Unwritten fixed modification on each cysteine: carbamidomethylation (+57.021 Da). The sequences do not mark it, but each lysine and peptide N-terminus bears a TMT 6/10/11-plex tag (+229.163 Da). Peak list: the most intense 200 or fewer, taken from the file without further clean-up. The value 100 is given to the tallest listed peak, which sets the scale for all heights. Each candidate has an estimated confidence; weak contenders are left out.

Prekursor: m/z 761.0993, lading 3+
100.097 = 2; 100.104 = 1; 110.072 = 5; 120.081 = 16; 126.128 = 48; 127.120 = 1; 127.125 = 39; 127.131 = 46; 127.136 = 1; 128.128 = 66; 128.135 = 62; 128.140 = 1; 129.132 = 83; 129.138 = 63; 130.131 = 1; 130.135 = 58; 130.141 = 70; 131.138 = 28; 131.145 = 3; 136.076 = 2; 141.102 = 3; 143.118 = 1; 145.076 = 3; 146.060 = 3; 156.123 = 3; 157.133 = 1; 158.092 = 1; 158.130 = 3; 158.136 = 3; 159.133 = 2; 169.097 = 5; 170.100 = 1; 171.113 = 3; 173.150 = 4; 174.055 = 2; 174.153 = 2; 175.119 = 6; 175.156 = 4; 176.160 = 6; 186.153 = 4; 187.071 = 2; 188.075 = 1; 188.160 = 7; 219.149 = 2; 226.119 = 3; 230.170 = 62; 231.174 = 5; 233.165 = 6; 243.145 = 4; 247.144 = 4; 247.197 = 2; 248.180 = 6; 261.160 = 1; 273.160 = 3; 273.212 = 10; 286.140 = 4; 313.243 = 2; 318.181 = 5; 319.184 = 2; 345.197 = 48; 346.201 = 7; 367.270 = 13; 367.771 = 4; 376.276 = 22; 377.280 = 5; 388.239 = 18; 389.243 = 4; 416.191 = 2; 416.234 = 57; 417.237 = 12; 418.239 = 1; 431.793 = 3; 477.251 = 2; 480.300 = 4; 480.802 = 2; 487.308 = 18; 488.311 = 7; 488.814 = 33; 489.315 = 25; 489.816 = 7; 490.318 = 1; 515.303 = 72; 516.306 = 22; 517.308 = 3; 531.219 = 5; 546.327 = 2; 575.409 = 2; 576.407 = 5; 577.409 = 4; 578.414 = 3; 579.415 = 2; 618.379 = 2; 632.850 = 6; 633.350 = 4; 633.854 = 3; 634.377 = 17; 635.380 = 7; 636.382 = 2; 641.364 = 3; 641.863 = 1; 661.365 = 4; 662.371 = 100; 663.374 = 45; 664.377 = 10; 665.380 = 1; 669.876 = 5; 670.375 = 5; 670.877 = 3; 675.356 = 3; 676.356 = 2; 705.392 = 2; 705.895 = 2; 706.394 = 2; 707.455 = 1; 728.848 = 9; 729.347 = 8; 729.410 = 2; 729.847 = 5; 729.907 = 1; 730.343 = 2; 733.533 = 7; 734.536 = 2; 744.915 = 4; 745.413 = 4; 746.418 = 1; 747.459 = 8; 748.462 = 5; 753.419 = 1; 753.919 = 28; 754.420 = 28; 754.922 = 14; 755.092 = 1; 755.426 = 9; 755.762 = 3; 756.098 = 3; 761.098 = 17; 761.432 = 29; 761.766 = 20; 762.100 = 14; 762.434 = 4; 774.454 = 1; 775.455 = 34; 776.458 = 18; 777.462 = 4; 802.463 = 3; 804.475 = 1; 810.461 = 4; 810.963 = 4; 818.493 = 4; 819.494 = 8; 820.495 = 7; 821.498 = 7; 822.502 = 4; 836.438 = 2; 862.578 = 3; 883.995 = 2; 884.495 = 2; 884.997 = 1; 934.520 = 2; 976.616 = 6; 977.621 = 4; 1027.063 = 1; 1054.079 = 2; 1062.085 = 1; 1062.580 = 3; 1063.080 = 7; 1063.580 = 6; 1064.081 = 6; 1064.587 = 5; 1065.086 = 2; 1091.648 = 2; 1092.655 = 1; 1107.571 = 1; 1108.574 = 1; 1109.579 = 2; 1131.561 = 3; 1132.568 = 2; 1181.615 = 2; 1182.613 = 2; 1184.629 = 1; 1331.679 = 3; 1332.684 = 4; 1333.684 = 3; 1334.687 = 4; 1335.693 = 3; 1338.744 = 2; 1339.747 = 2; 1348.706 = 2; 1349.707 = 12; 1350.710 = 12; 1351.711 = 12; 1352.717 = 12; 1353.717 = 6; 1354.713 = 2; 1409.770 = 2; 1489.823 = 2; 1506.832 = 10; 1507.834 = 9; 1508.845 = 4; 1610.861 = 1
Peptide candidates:
  DAVFIPAGW(kyn)DNEKK [fairly confident, 90%]
PTMs: oxidation to kynurenine on W9
Molecular formula: C96[13C]12H168N21[15N]3O29
Monoisotopic mass: 2280.2723 Da
Precursor error: +1.7 ppm
Protein's organism: Mus musculus
Order not fixed by the main ion series: none
Marked peaks:
120.081	imm F
126.128	reporter ion
127.120	reporter ion
127.125	reporter ion
127.131	reporter ion
127.136	reporter ion
128.128	reporter ion
128.135	reporter ion
128.140	reporter ion
129.132	reporter ion
129.138	reporter ion
130.131	reporter ion
130.135	reporter ion
130.141	reporter ion
131.138	reporter ion
131.145	reporter ion
141.102	int. PA-CO
143.118	int. AV-CO
169.097	int. PA
170.100	int. PA isotope
171.113	int. AV
219.149	int. VF-CO
226.119	int. PAG
230.170	tag ion
231.174	tag ion isotope
233.165	int. FI-CO
247.144	int. VF
261.160	int. FI
318.181	int. AVF
319.184	int. AVF isotope
345.197	b1
346.201	b1 isotope
367.270	y2^2
367.771	y2^2 isotope
376.276	y1
377.280	y1 isotope
388.239	a2
389.243	a2 isotope
416.191	int. PAGW(kyn)
416.234	b2
417.237	b2 isotope
418.239	b2 2nd isotope
431.793	y3^2
480.300	y4-NH3^2
480.802	y4-NH3^2 isotope
487.308	a3
488.311	a3 isotope
488.814	y4^2
489.315	y4^2 isotope
489.816	y4^2 2nd isotope
490.318	y4^2 3rd isotope
515.303	b3
516.306	b3 isotope
517.308	b3 2nd isotope
531.219	int. PAGW(kyn)D
546.327	y5^2
632.850	y6-NH3^2
633.350	y6-NH3^2 isotope
633.854	y6-NH3^2 2nd isotope
634.377	a4
635.380	a4 isotope
636.382	a4 2nd isotope
641.364	y6^2
641.863	y6^2 isotope
661.365	y7-NH3^2
662.371	b4
663.374	b4 isotope
664.377	b4 2nd isotope
665.380	b4 3rd isotope
669.876	y7^2
670.375	y7^2 isotope
670.877	y7^2 2nd isotope
705.392	y8^2
705.895	y8^2 isotope
706.394	y8^2 2nd isotope
733.533	y2
734.536	y2 isotope
744.915	y9-H2O^2
745.413	y9-H2O^2 isotope
747.459	a5
748.462	a5 isotope
753.919	y9^2
754.420	y9^2 isotope
754.922	y9^2 2nd isotope
755.092	p-H2O^3
755.426	y9^2 3rd isotope
761.098	p^3
761.432	p^3 isotope
761.766	p^3 2nd isotope
762.100	p^3 3rd isotope
775.455	b5
776.458	b5 isotope
777.462	b5 2nd isotope
810.461	y10^2
810.963	y10^2 isotope
862.578	y3
883.995	y11^2
884.495	y11^2 isotope
884.997	y11^2 2nd isotope
976.616	y4
977.621	y4 isotope
1091.648	y5
1092.655	y5 isotope
1338.744	y7
1339.747	y7 isotope
1409.770	y8
1506.832	y9
1507.834	y9 isotope
1508.845	y9 2nd isotope

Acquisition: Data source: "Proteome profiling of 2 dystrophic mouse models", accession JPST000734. Sample species: Mus musculus. Experimental condition: strain: C57BL/6 background; material: tibialis anterior muscle; health: mixed: healthy and Duchenne muscular dystrophy models; multiplexed genotypes: wild type, mdx, mdx52 (3 mice each); fraction: IEF fraction 53. The protein sample was treated with trypsin for digestion. MS2 spectra: HCD, acquired on Q Exactive.